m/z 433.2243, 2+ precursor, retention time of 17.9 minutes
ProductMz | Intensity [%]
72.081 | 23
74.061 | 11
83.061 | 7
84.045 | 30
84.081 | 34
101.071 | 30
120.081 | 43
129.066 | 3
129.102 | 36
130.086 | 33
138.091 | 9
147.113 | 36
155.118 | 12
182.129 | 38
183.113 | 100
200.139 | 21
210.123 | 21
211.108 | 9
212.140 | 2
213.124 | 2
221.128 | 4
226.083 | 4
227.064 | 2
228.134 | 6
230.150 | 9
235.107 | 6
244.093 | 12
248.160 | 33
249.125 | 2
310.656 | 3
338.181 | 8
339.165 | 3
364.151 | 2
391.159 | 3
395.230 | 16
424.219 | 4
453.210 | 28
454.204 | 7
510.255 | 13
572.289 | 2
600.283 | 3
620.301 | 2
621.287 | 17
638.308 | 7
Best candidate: QVQDFTK
Estimated confidence: firm
Could also be: none close
Calculated mass: 864.4341 Da
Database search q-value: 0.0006
Protein match: Phasin domain-containing protein (SAMN04488557_3323, A0A1I7NSX7)
Residues whose order the peaks leave open: Q1-V2
Explained peaks: 72.081 [imm V], 74.061 [imm T], 84.045 [imm Q-NH3], 84.081 [imm K-NH3], 101.071 [a1], 120.081 [imm F], 129.102 [y1-H2O], 130.086 [y1-NH3], 147.113 [y1], 200.139 [a2], 210.123 [b2-H2O], 211.108 [b2-NH3], 221.128 [internal FT-CO], 228.134 [b2], 230.150 [y2-H2O], 244.093 [internal QD], 248.160 [y2], 249.125 [internal FT], 310.656 [y5-H2O(2+)], 338.181 [b3-H2O], 339.165 [b3-NH3], 364.151 [internal DFT], 391.159 [internal QDF], 395.230 [y3], 424.219 [precursor-H2O(2+)], 453.210 [b4-H2O], 510.255 [y4], 600.283 [b5-H2O], 620.301 [y5-H2O], 621.287 [y5-NH3], 638.308 [y5]

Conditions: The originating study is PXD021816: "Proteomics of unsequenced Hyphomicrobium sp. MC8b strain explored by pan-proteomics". Material from Hyphomicrobium sp. MC8b was analysed. The sample: strain: MC8b; material: cells; medium: mineral minimal medium; time: exponential phase; genome: PRJEB40967. Cleavage enzyme: trypsin. Instrument: Q Exactive HF.